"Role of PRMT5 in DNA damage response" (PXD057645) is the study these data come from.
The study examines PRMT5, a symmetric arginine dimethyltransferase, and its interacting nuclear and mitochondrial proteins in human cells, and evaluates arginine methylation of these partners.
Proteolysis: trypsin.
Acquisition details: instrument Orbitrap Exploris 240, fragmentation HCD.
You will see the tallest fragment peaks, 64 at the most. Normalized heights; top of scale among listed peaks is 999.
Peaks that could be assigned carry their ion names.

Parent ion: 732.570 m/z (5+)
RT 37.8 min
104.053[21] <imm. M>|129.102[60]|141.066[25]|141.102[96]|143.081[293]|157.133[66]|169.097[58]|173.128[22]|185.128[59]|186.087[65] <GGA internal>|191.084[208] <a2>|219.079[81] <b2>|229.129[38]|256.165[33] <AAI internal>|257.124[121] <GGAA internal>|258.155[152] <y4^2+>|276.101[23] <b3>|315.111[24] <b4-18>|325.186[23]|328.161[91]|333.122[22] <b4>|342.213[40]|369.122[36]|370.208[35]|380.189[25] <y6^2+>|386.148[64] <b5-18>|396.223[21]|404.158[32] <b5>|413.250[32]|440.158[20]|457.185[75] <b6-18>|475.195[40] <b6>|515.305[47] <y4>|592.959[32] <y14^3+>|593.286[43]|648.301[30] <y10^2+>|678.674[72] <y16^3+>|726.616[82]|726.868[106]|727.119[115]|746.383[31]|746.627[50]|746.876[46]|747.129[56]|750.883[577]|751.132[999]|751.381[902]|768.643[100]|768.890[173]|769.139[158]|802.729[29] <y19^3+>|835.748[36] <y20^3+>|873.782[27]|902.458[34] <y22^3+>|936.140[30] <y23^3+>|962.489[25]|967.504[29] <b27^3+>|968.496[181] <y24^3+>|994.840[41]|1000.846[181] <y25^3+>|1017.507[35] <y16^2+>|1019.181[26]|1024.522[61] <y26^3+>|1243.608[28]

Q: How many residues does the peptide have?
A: It contains 33 residues.

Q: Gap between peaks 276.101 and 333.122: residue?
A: The residue mass of glycine (G) is 57.021, which matches the gap of 57.021.

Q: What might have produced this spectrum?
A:
#1 SMGGAAIAPPTSLVEKDKELPRDFPYEEDSRPR | 99%

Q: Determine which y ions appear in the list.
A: y4, y6, y10, y14, y16, y19, y20, y22, y23, y24, y25 and y26.

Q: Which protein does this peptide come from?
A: Splicing factor 45 (RBM17, Q96I25), residues 169 to 201.

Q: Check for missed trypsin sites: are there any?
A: 3 found, after K16, K18 and R22.